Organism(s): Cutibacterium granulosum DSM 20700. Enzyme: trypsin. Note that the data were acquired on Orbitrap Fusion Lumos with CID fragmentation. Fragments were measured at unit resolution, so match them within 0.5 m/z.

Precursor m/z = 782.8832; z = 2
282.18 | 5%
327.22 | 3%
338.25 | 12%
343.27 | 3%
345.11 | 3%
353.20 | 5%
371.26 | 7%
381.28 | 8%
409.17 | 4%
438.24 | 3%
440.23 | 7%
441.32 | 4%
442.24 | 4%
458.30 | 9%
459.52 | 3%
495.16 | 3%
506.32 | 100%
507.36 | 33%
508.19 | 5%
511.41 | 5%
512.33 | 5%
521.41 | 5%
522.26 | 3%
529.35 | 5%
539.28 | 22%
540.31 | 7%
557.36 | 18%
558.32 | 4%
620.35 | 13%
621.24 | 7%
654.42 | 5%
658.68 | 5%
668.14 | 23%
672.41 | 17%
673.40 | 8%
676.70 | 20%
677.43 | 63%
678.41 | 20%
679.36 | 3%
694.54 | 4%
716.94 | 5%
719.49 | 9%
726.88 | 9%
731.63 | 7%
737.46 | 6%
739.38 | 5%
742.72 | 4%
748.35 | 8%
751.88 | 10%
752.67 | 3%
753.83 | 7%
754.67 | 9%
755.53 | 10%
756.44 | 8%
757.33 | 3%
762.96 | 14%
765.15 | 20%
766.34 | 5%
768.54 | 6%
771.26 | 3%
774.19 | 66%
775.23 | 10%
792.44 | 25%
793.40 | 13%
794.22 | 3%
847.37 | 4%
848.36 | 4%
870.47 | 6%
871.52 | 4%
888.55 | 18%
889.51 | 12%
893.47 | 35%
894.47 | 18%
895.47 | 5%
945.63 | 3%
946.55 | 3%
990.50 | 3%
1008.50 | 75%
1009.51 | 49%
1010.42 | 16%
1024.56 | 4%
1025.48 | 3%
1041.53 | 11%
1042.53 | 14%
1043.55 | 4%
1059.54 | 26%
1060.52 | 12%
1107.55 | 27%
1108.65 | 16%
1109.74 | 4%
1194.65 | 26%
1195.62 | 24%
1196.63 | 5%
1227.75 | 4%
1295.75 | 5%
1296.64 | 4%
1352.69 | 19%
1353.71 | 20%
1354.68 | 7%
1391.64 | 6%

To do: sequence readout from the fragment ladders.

Converting the precursor at m/z 782.8832 (2+) to neutral mass gives 1563.752 Da.

Starting from water plus a proton (19.018), the y series reads from the C-terminus:
y2 338.25: +319.23 = a gap, perhaps R + Y
y3 409.17: +70.92 = A
y4 506.32: +97.15 = P
y5 620.35: +114.03 = N
y6 677.43: +57.08 = G
y7 792.44: +115.01 = D
y8 893.47: +101.03 = T
y9 1008.50: +115.03 = D
y10 1107.55: +99.05 = V
y11 1194.65: +87.10 = S
y12 1295.75: +101.10 = T
y13 1352.69: +56.94 = G
From the last y ion to the whole peptide (MH+): 212.07 = a gap, perhaps D + P, or L/I + V

b fragments, read from the N-terminus, starting with one proton (1.007):
b? 371.26: +370.25 = a gap of unknown composition
b? 458.30: +87.04 = S
b? 557.36: +99.06 = V
b? 672.41: +115.05 = D
b? 888.55: +216.14 = a gap, perhaps D + T, or E + S
b? 945.63: +57.08 = G
b? 1059.54: +113.91 = N
b? 1227.75: +168.21 = a gap, perhaps A + P
Delta mass, final b ion to full peptide (MH+ minus water): 319.00 = a gap, perhaps R + Y

The steps fix {212.07}GTSVDTDGNPA{319.23}, where a mass stands for residues that they leave open.

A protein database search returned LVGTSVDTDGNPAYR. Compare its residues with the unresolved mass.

212.07: LV, 212.152 by calculation
319.23: YR, 319.164 by calculation
Calculated mass 1563.753 Da; observed 1563.752 Da.

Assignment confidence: 0.99
Assigned peaks: 338.25 -> y2, 343.27 -> a4, 353.20 -> b4-H2O, 371.26 -> b4, 409.17 -> y3, 440.23 -> b5-H2O, 458.30 -> b5, 506.32 -> y4, 507.36 -> y4 M+1, 529.35 -> a6, 539.28 -> b6-H2O, 540.31 -> b6-H2O M+1, 557.36 -> b6, 558.32 -> b6 M+1, 620.35 -> y5, 621.24 -> y5 M+1, 654.42 -> b7-H2O, 672.41 -> b7, 673.40 -> b7 M+1, 677.43 -> y6, 678.41 -> y6 M+1, 755.53 -> b8-H2O, 774.19 -> precursor-H2O^2, 792.44 -> y7, 793.40 -> y7 M+1, 870.47 -> b9-H2O, 871.52 -> b9-H2O M+1, 888.55 -> b9, 889.51 -> b9 M+1, 893.47 -> y8, 894.47 -> y8 M+1, 945.63 -> b10, 990.50 -> y9-H2O, 1008.50 -> y9, 1009.51 -> y9 M+1, 1041.53 -> b11-H2O, 1042.53 -> b11-NH3, 1043.55 -> b11-NH3 M+1, 1059.54 -> b11, 1060.52 -> b11 M+1, 1107.55 -> y10, 1108.65 -> y10 M+1, 1194.65 -> y11, 1195.62 -> y11 M+1, 1227.75 -> b13, 1295.75 -> y12, 1296.64 -> y12 M+1, 1352.69 -> y13, 1353.71 -> y13 M+1